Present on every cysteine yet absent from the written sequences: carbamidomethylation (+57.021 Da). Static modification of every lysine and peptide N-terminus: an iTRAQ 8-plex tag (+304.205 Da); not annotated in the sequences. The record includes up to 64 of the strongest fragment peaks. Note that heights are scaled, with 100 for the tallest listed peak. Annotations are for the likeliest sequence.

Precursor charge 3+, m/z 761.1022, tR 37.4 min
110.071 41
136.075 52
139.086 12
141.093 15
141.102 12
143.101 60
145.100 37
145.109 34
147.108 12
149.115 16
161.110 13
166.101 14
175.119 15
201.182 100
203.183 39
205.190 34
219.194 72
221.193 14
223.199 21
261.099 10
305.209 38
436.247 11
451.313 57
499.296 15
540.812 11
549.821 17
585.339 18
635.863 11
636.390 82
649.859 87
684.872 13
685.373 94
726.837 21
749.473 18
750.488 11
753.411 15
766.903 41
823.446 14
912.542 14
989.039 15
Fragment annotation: 451.31 -> y1+ +K | 636.39 -> y3+ +GQ | 749.47 -> y4+ +L | 912.54 -> y5+ +Y | 436.25 -> b1+ +M | 499.30 -> b3++ +KE | 549.82 -> b4++ +T | 585.34 -> b5++ +A | 649.86 -> b6++ +E | 685.37 -> b7++ +A | 766.90 -> b8++ +Y | 823.45 -> b9++ +L | 540.81 -> b4-H2O++ | 136.08 -> Y immonium | 305.21 -> tag ion
Shortlist: {"MKETAEAYLGQK": 0.99}
PTMs: only the fixed ones
Chemical formula: C80[13C]21H169N24[15N]3O29S
Calculated monoisotopic mass: 2280.2916 Da
Precursor error: -3.0 ppm
Share of listed intensity explained: 46%
Bonds covered: 9 of 11
Protein: Endoplasmic reticulum chaperone BIP (GRP78, B7U616)
Position in protein: 151-162
Taxon: Ctenopharyngodon idella
Residues the ladder does not order: K2-E3, G10-Q11

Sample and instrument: Peptides were produced with trypsin as the protease. What were the spectra measured on? Q Exactive.